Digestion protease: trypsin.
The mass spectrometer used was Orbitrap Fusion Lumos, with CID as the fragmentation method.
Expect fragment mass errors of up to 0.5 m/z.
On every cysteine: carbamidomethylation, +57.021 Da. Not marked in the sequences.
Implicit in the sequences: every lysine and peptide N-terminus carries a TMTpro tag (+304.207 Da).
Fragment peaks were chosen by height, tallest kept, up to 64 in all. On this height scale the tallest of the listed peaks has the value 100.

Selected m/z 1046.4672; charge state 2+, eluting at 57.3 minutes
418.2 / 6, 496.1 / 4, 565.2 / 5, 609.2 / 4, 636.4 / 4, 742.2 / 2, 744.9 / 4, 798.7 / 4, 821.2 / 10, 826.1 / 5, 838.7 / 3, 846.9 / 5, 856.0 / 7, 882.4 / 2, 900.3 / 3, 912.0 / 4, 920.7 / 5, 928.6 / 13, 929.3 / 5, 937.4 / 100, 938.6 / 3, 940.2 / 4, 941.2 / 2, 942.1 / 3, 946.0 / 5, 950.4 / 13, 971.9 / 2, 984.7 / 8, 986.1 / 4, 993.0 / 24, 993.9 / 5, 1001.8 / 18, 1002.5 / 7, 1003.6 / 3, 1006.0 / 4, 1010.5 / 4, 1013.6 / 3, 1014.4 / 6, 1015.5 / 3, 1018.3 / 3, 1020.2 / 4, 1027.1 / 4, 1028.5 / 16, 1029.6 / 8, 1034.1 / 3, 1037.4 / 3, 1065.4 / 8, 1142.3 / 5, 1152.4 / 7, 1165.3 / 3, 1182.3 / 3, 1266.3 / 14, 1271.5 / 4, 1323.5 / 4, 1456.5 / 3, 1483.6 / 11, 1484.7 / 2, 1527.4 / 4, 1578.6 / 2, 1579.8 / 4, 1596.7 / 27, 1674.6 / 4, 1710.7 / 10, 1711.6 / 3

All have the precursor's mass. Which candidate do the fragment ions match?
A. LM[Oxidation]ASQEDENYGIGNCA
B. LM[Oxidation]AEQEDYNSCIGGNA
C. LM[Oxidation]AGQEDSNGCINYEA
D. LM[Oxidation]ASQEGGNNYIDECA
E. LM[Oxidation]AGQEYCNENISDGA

Result: C, LM[Oxidation]AGQEDSNGCINYEA.

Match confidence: 0.99
Peak annotations:
418.2 b1+
496.1 y4+
565.2 b2+
609.2 y5+
821.2 b5+
826.1 y7+
940.2 y8+
941.2 y8+ isotope
950.4 b6+
1065.4 b7+
1142.3 y10+
1152.4 b8+
1266.3 b9+
1323.5 b10+
1456.5 y13+
1483.6 b11+
1484.7 b11+ isotope
1578.6 b12-H2O+
1596.7 b12+
1674.6 y15+
1710.7 b13+
1711.6 b13+ isotope